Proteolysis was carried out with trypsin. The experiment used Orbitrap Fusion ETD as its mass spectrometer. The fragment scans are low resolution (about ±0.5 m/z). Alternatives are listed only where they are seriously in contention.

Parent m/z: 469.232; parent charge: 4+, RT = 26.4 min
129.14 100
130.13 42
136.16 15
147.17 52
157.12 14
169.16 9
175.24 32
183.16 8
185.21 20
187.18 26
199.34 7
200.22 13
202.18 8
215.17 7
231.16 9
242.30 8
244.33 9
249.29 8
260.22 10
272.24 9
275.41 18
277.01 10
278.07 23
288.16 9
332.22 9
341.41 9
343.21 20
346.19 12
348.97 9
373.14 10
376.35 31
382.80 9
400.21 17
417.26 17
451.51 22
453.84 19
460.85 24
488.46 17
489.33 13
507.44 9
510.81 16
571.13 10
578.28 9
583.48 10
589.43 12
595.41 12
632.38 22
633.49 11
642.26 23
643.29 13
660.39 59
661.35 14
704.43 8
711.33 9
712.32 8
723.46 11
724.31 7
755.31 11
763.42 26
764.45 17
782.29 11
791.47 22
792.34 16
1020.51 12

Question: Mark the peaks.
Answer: 129.14 is y_1-H2O, 147.17 is y_1, 231.16 is b_2-H2O, 275.41 is y_2, 278.07 is a_3, 288.16 is b_3-H2O, 346.19 is y_3, 417.26 is y_4, 453.84 is y_9++, 488.46 is y_5, 510.81 is y_11++, 571.13 is b_6, 589.43 is y_6, 642.26 is b_7, 704.43 is y_7, 755.31 is b_8, 1020.51 is y_11

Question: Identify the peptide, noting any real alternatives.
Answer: TM[Oxidation]GHAGAIVGGSDDTAAAKK, very strong, 99%

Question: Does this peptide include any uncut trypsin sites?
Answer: The number of missed sites is 1: after K19.

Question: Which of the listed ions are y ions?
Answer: y1, y2, y3, y4, y5, y6, y7, y9 and y11.